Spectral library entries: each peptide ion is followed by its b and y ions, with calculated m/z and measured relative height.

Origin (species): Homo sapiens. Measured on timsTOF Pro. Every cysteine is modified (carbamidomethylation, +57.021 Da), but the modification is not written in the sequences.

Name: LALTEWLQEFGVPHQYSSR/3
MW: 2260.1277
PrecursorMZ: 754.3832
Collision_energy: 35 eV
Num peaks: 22
399.2602 20 b4
437.7119 39 y7²⁺
487.2462 70 y8²⁺
512.2463 49 y4
515.7569 48 y9²⁺
528.3028 36 b5
589.2911 43 y10²⁺
640.3049 22 y5
653.8124 43 y11²⁺
714.3821 54 b6
717.8417 81 y12²⁺
774.3837 48 y13²⁺
777.3638 14 y6
827.4662 24 b7
867.4233 26 y14²⁺
874.4166 85 y7
875.4516 27 b15²⁺
931.9446 100 y15²⁺
982.4685 52 y16²⁺
1030.5065 45 y9
1039.0105 36 y17²⁺
1288.6572 38 b11

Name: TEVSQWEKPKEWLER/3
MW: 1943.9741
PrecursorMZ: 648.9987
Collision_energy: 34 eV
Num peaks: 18
231.0975 87 b2
330.1660 57 b3
417.1980 62 b4
417.2456 78 y3
543.3087 67 y8²⁺
603.3250 92 y4
607.8300 46 y9²⁺
700.8697 59 y10²⁺
732.3675 54 y5
764.8752 76 b12²⁺
764.8990 85 y11²⁺
808.4150 75 y12²⁺
857.9492 100 y13²⁺
860.4625 52 y6
922.4705 89 y14²⁺
957.5153 25 y7
1085.6102 45 y8
1214.6528 28 y9

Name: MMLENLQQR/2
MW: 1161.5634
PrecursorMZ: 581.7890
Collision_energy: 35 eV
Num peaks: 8
303.1775 67 y2
431.2361 37 y3
544.3202 40 y4
658.3631 30 y5
732.3419 23 b6
787.4057 100 y6
900.4897 69 y7
1031.5303 8 y8

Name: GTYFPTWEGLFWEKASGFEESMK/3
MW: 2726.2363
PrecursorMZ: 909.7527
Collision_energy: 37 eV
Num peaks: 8
322.1397 50 b3
469.2082 100 b4
566.2609 40 b5
982.4305 62 b8
1081.4987 58 y18²⁺
1130.0250 85 y19²⁺
1203.5592 43 y20²⁺
1285.0908 59 y21²⁺

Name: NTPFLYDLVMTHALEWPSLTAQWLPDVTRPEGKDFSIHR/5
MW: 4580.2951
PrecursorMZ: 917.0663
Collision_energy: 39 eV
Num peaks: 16
573.3031 29 b5
593.3042 15 y10²⁺
659.3624 14 y5
771.4128 39 y13²⁺
808.9107 25 b14²⁺
828.9263 25 y14²⁺
877.4526 100 y15²⁺
933.9947 28 y16²⁺
959.5057 27 y8
966.4717 26 b16²⁺
1027.0343 3 y17²⁺
1091.0636 27 y18²⁺
1165.5800 6 b20²⁺
1177.1060 19 y20²⁺
1233.6481 14 y21²⁺
1325.6904 11 y23²⁺

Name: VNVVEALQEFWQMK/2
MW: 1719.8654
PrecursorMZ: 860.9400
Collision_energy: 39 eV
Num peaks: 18
214.1186 52 b2
313.1870 46 b3
406.2119 35 y3
412.2554 17 b4
541.2980 17 b5
592.2912 100 y4
612.3351 27 b6
725.4192 32 b7
739.3596 17 y5
853.4778 3 b8
868.4022 32 y6
982.5204 7 b9
996.4608 19 y7
1109.5448 22 y8
1129.5887 31 b10
1180.5819 31 y9
1309.6245 6 y10
1408.6930 12 y11

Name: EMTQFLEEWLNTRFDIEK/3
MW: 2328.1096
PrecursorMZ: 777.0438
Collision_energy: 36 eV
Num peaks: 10
389.2395 96 y3
725.8699 97 y11²⁺
790.3912 68 y12²⁺
846.9332 84 y13²⁺
920.4674 44 y14²⁺
984.4967 93 y15²⁺
1022.5266 44 y8
1035.0205 100 y16²⁺
1100.5408 9 y17²⁺
1321.6899 11 y10

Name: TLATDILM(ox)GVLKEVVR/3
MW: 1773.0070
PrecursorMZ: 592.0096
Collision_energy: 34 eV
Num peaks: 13
215.1390 81 b2
502.2984 66 y4
630.3933 100 y5
636.8652 8 b12²⁺
694.4025 95 y12²⁺
728.4189 8 b7
743.4774 51 y6
744.9263 66 y13²⁺
842.5458 44 y7
899.5673 78 y8
932.4758 8 b9
1046.6027 44 y9
1159.6868 42 y10

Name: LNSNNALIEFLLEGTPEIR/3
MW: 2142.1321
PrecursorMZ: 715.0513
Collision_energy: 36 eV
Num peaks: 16
288.2030 25 y2
315.1663 76 b3
401.2087 39 y7²⁺
457.7507 77 y8²⁺
514.2928 53 y9²⁺
514.2984 43 y4
543.2521 40 b5
614.2892 38 b6
615.3461 53 y5
672.3675 69 y6
727.3734 36 b7
801.4101 100 y7
840.4574 41 b8
914.4942 56 y8
969.5000 32 b9
1303.6892 29 y11